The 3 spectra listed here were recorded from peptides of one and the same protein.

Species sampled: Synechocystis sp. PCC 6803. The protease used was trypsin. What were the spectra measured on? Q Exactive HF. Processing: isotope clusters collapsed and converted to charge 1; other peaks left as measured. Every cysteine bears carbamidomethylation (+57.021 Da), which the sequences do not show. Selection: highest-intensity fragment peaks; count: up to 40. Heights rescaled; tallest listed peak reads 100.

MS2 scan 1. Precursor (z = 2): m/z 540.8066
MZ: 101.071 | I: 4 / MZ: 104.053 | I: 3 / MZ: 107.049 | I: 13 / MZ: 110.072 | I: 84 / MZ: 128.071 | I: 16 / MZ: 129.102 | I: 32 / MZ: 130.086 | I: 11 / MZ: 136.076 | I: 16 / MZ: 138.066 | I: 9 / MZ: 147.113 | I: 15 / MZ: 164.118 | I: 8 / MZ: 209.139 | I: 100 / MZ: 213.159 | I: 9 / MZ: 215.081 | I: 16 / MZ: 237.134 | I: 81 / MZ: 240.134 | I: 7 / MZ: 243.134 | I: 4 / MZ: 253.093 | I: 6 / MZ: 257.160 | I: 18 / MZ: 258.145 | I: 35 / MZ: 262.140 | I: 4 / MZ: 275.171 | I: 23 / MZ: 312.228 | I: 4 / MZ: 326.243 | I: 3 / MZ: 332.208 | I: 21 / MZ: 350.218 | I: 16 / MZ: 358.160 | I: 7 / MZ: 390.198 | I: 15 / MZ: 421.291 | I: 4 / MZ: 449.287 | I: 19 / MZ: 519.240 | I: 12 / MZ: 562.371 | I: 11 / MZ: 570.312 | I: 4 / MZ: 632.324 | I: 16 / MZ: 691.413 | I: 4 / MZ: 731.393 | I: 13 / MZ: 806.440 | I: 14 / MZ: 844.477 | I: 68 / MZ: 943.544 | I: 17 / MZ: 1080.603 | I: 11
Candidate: HVLVIEDQK (very high)
Ions assigned: 147.113 (y1); 275.171 (y2); 390.198 (y3); 519.240 (y4); 632.324 (y5); 731.393 (y6); 844.477 (y7); 943.544 (y8); 237.134 (b2); 350.218 (b3); 449.287 (b4); 562.371 (b5); 691.413 (b6); 806.440 (b7); 129.102 (y1-H2O); 130.086 (y1-NH3); 257.160 (y2-H2O); 258.145 (y2-NH3); 332.208 (b3-H2O); 209.139 (a2); 421.291 (a4); 1080.603 (parent); 213.159 (internal VL); 243.134 (internal IE); 312.228 (internal VLV); 326.243 (internal LVI); 358.160 (internal IED); 101.071 (imm Q); 110.072 (imm H)

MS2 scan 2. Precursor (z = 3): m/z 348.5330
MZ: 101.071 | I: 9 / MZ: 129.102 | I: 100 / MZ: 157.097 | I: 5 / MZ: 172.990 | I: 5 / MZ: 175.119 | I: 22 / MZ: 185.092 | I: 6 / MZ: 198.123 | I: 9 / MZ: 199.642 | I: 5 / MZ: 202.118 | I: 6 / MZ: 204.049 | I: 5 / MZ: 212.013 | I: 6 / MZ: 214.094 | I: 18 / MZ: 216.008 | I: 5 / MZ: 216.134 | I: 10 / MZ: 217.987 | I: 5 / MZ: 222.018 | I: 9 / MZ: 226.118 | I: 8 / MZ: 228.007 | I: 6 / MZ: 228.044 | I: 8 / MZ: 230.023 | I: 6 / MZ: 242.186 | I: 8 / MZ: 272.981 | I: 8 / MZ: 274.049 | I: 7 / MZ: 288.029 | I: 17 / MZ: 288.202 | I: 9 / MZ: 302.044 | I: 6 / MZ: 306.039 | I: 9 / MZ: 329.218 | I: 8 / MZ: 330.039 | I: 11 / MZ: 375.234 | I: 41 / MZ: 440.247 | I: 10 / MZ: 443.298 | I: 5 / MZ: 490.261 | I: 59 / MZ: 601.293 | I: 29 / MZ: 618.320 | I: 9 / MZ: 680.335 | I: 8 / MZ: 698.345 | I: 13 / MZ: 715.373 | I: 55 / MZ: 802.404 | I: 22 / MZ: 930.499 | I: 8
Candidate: IKSPQDSIR (very high)
Ions assigned: 175.119 (y1); 288.202 (y2); 375.234 (y3); 490.261 (y4); 618.320 (y5); 715.373 (y6); 802.404 (y7); 930.499 (y8); 242.186 (b2); 329.218 (b3); 601.293 (y5-NH3); 698.345 (y6-NH3); 157.097 (internal SP-CO); 185.092 (internal SP); 198.123 (internal PQ-CO); 216.134 (internal KS); 226.118 (internal PQ); 101.071 (imm Q)

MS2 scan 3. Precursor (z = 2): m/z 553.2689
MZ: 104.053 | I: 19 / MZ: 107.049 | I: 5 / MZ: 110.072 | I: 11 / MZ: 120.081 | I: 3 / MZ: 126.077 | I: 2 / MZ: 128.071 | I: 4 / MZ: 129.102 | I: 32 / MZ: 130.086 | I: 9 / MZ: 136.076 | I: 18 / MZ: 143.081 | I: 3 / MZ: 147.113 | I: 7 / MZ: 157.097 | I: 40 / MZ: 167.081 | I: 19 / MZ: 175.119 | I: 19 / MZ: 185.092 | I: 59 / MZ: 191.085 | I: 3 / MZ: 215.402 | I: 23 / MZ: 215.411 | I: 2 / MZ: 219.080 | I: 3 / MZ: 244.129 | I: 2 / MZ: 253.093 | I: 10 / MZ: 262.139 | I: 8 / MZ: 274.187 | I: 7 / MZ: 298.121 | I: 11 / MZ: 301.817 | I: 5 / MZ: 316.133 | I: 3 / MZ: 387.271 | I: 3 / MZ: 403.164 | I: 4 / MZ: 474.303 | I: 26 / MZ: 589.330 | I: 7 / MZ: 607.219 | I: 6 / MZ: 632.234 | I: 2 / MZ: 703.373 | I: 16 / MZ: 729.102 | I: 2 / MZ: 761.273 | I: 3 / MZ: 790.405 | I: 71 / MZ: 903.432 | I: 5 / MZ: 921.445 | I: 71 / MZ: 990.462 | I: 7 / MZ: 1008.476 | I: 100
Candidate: PSMSNDSIVR (very high)
Ions assigned: 175.119 (y1); 274.187 (y2); 387.271 (y3); 474.303 (y4); 589.330 (y5); 703.373 (y6); 790.405 (y7); 921.445 (y8); 1008.476 (y9); 185.092 (b2); 316.133 (b3); 403.164 (b4); 632.234 (b6); 903.432 (y8-H2O); 990.462 (y9-H2O); 167.081 (b2-H2O); 298.121 (b3-H2O); 157.097 (a2); 191.085 (internal SM-CO); 219.080 (internal SM); 104.053 (imm M)

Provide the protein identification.
Slr1102 protein (slr1102, P72746).

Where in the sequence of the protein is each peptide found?
PSMSNDSIVR (2-11), HVLVIEDQK (12-20), IKSPQDSIR (519-527).

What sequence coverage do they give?
Together they cover 28 out of 853 residues (3%).